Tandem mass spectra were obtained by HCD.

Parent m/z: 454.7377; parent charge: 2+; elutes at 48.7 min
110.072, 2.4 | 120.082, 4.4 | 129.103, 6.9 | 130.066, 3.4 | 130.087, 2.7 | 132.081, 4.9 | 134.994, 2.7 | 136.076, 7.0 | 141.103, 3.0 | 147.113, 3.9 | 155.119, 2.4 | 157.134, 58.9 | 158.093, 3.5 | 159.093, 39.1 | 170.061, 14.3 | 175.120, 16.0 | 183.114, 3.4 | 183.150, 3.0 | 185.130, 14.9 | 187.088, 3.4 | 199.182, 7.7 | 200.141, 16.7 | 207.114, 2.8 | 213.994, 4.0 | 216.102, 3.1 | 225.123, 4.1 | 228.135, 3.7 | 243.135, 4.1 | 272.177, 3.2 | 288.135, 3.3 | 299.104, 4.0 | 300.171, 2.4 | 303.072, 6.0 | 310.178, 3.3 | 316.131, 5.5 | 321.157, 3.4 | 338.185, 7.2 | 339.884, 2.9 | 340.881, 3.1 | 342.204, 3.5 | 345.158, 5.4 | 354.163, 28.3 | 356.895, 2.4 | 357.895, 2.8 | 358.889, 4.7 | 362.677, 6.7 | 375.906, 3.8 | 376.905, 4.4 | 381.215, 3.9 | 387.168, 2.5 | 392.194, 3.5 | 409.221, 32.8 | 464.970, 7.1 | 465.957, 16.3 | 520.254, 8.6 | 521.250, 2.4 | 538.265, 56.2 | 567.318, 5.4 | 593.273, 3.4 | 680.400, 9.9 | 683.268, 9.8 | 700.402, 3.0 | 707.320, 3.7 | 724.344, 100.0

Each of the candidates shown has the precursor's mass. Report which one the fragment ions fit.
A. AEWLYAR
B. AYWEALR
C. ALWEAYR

C
Count of matched b and y ions: 3 for A, 1 for B and 7 for C.

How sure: 0.99
Labelled peaks:
- y1, 175.120
- y2, 338.185
- y3, 409.221
- y4, 538.265
- y5, 724.344
- y5(2+), 362.677
- b2, 185.130
- y1-NH3, 158.093
- y2-NH3, 321.157
- y3-NH3, 392.194
- y4-H2O, 520.254
- y5-NH3, 707.320
- y5-NH3(2+), 354.163
- a2, 157.134
- int. LW-CO, 272.177
- int. WE-CO, 288.135
- int. LW, 300.171
- int. WE, 316.131
- int. WEA, 387.168
- immonium Y, 136.076
- immonium W, 159.093